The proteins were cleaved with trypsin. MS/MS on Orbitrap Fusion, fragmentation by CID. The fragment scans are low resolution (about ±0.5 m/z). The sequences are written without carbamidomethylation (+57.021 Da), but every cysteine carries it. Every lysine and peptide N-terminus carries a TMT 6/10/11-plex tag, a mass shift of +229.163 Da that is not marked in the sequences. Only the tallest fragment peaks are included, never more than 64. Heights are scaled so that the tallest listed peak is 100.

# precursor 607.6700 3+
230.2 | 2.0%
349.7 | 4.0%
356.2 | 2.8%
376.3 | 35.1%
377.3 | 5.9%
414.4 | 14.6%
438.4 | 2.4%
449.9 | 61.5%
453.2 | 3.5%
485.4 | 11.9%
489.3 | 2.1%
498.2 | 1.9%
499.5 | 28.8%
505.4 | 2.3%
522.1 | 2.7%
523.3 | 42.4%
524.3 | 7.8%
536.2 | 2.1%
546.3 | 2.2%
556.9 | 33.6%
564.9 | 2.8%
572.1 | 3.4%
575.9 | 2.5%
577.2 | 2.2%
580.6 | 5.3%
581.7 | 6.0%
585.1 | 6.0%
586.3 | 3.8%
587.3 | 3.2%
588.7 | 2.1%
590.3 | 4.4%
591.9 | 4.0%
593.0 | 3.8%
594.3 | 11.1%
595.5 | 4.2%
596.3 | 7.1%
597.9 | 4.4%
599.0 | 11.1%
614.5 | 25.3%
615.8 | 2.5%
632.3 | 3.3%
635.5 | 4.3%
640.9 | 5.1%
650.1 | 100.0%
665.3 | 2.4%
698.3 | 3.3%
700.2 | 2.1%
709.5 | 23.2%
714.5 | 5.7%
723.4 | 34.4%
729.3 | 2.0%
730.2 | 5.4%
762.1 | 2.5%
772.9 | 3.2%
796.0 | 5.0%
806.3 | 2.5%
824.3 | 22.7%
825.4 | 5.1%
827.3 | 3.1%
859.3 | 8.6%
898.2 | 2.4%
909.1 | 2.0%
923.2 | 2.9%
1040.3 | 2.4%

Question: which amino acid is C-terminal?
The residue is lysine (K).

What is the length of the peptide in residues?
12 residues long.

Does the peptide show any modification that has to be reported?
Nope.

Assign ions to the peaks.
376.3 (y1), 377.3 (y1 M+1), 414.4 (b5++), 438.4 (b2), 449.9 (b6++), 499.5 (b7++), 523.3 (y2), 524.3 (y2 M+1), 556.9 (b8++), 594.3 (y3), 595.5 (y3 M+1), 614.5 (b9++), 650.1 (b10++), 698.3 (b4), 709.5 (y4), 723.4 (b11++), 824.3 (y5), 825.4 (y5 M+1), 827.3 (b5)

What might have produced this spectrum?
- AHFLEAVDDAFK - 0.99

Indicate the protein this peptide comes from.
Melanoma-associated antigen D4 (MAGED4, Q96JG8), residues 606 to 617.

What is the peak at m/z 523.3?
m/z 523.3 = y2; the last 2 residues (FK), charge 1+.

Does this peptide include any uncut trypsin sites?
It has none.